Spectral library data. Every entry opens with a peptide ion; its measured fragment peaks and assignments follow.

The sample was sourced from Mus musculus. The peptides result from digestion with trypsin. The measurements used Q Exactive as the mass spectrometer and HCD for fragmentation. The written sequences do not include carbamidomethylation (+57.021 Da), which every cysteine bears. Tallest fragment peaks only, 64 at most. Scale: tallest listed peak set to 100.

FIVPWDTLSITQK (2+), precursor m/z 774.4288
130.086 3 y1-NH3
132.071 3
132.183 2
147.113 4 y1
159.091 5 imm. W
169.133 3 internal-VP-CO
171.112 2
183.149 1
186.087 1
197.129 3 internal-VP
201.123 1 internal-LS
212.103 1 internal-TQ-H2O
230.113 3 internal-TQ
233.164 100 a2
256.144 17 internal-PW-CO
257.160 2 y2-H2O
258.144 5 y2-NH3
261.159 90 b2
269.124 1
275.171 4 y2
284.138 17 internal-PW
315.206 2
336.133 2
360.227 4 b3
376.218 15 y3
399.164 18 internal-PWD
417.197 1 internal-DTLS
482.201 4
489.304 5 y4
500.213 6 internal-PWDT
512.270 2
576.334 17 y5
585.306 3
588.319 1
594.816 12 y10++
613.298 6 internal-PWDTL
644.349 2 y11++
664.306 4
682.319 7
689.419 6 y6
700.328 6 internal-PWDTLS
777.393 3
790.467 14 y7
795.406 5
798.459 2
799.453 2
813.417 2
887.488 2 y8-H2O
888.472 2 y8-NH3
896.449 3
905.493 27 y8
914.464 2
996.566 3
997.562 7
999.560 2
1024.499 1
1042.517 1
1073.556 1 y9-H2O
1074.544 2 y9-NH3
1091.573 16 y9
1093.566 2
1170.617 3 y10-H2O
1188.626 52 y10
1287.705 5 y11
Conf.: 99%

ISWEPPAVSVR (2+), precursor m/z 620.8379
130.065 6
130.085 1
132.081 3
136.075 2
147.112 1
155.117 1
159.092 47 imm. W
159.105 1
159.111 1
170.060 4
173.128 4 a2
175.119 4 y1
183.149 1
187.086 4
187.143 2
199.180 2
201.123 5 b2
215.139 1
216.101 5
225.102 1
229.117 1
243.133 1
246.124 5 internal-SW-CO
256.108 3 internal-SW-H2O
266.149 1 internal-PPA
271.105 1
274.119 9 internal-SW
286.103 1
288.134 4 internal-WE-CO
299.102 8
314.691 3 y6++
316.129 9 internal-WE
361.220 3 y3
363.218 21 y7++
365.218 1 internal-PPAV
369.192 14 b3-H2O
385.149 1 internal-SWE-H2O
387.200 2 b3
403.160 4 internal-SWE
460.288 1 y4
488.250 2 a4
498.234 3 b4-H2O
516.245 2 b4
531.326 2 y5
551.316 1 internal-PPAVSV
628.377 15 y6
650.362 1
665.400 2
707.417 2 y7-H2O
708.401 4 y7-NH3
725.430 100 y7
836.457 3 y8-H2O
854.471 15 y8
1040.552 5 y9
1127.581 6 y10
Conf.: 99%